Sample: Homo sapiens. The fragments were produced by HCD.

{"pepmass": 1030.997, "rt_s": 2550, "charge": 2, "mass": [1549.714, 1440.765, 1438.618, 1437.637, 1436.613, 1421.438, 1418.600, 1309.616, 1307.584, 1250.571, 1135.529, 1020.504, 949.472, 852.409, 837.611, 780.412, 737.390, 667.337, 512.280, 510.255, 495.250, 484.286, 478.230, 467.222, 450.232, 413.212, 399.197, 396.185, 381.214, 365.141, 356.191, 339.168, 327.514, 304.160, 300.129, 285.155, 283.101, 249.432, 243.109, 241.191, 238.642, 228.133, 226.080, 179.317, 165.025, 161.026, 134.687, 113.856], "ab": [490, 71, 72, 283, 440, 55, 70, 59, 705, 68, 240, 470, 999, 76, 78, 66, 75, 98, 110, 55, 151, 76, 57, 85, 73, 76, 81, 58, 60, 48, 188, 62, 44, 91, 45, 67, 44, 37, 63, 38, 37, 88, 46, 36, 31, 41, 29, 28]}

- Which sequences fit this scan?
  LNQGVLEGDDAPGQSLYER
Posterior probability: 99%
Other candidates: -

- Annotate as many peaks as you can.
  228.13,b2+
243.11,int NQ
285.16,int QGV
300.13,int NQG
304.16,y2+
339.17,b3-NH3+
356.19,b3+
396.19,b4-NH3+
399.20,int NQGV
413.21,b4+
467.22,y3+
484.29,a5+
495.25,b5-NH3+
512.28,b5+
667.34,y5+
852.41,y7+
949.47,y8+
1020.50,y9+
1135.53,y10+
1307.58,y12+
1418.60,y13-H2O+
1436.61,y13+
1549.71,y14+

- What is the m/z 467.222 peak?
  Assignment for m/z 467.222: y3+, i.e. the last 3 residues (YER), charge 1+.

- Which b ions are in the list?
  b2, b3, b4 and b5.

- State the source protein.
  Inactive peptidyl-prolyl cis-trans isomerase FKBP6 (FKBP6, O75344), residues 6 to 24.

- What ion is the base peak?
  m/z 949.472 is labelled y8+, which refers to the last 8 residues (PGQSLYER), charge 1+.